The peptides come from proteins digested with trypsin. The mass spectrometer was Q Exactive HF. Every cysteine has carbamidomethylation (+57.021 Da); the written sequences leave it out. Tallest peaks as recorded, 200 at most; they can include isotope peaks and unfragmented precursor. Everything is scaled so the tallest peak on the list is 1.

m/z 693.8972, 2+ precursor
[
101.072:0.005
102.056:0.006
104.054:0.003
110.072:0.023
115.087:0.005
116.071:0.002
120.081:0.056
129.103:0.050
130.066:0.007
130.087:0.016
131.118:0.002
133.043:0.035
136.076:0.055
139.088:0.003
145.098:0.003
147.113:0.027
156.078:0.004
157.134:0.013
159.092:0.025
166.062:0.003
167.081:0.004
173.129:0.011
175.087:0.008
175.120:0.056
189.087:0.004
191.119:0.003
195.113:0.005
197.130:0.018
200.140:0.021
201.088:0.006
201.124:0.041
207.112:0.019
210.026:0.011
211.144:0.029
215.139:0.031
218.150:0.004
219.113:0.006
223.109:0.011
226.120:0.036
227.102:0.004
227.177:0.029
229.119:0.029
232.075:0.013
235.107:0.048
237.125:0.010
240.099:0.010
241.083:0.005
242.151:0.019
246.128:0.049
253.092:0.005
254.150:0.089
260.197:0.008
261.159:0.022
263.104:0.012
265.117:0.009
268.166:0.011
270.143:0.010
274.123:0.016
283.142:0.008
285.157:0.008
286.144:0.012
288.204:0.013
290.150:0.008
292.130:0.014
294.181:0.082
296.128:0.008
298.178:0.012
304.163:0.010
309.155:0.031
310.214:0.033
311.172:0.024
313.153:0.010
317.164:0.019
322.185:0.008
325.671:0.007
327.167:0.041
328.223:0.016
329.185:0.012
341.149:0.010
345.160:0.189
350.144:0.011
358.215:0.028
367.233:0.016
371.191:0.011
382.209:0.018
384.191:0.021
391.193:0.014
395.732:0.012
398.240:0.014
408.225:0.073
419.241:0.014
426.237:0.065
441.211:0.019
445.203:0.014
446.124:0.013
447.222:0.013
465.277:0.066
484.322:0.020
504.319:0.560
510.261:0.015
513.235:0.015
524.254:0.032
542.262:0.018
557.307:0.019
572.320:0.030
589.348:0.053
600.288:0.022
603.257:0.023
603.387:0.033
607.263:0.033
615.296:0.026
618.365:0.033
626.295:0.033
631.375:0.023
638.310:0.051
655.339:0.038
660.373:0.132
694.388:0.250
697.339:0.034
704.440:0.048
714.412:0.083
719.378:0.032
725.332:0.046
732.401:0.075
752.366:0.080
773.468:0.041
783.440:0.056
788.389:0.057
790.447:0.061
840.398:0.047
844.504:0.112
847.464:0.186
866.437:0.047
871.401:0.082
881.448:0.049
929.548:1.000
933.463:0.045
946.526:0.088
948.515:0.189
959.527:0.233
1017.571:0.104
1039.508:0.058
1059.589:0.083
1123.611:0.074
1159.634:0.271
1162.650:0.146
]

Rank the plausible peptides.
IACLPQTVPLFK 99%

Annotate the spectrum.
- Q immonium, 101.072
- F immonium, 120.081
- y1-H2O+, 129.103
- y1-NH3+, 130.087
- C(cam) immonium, 133.043
- y1+, 147.113
- a2+, 157.134
- y2+, 294.181
- int(TVP), 298.178
- int(PQT-H2O), 309.155
- int(VPL), 310.214
- int(QTV-H2O), 311.172
- a3+, 317.164
- int(PQT), 327.167
- int(QTV), 329.185
- b3+, 345.160
- int(PLF), 358.215
- int(PQTV), 426.237
- y8++, 465.277
- y4+, 504.319
- y5+, 603.387
- y6+, 704.440
- y8+, 929.548

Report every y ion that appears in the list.
y1, y2, y4, y5, y6 and y8.